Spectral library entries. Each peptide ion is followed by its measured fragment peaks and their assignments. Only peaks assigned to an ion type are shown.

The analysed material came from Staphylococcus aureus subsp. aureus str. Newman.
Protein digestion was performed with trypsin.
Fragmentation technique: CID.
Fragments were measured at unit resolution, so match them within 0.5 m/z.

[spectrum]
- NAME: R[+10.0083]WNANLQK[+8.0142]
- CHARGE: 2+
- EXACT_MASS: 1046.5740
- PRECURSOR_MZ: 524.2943
MZ,RA,annotation
265.17,5,y2-H2O
266.24,7,y2-NH3
283.23,4,y2
383.15,10,b6++
396.41,5,y3
467.30,8,b3
515.15,100,p-H2O++
538.35,7,b4
652.42,40,b5
737.52,11,a6
765.51,50,b6
766.53,7,b6 iso1
881.67,5,y7
893.56,54,b7
894.54,17,b7 iso1
Estimated probability: 99%

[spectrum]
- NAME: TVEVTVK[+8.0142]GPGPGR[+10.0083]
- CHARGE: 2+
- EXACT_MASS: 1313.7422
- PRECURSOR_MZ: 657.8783
MZ,RA,annotation
330.29,8,b3
411.31,9,b4-H2O
493.34,33,y5
494.28,14,y5 iso1
512.30,18,b5-H2O
550.40,100,y6
551.46,8,y6 iso1
557.85,39,y11++
629.43,10,b6
648.66,50,p-H2O++
686.49,38,y7
785.56,21,y8
822.62,10,b8
886.63,32,y9
985.77,9,y10
1114.77,19,y11
Estimated probability: 99%

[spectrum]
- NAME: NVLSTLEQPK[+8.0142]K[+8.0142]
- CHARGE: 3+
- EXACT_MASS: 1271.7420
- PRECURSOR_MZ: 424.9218
MZ,RA,annotation
186.08,11,a2
214.10,6,b2
473.71,10,y8++
521.48,3,y9-H2O++
530.26,100,y9++
579.83,2,y10++
Estimated probability: 99%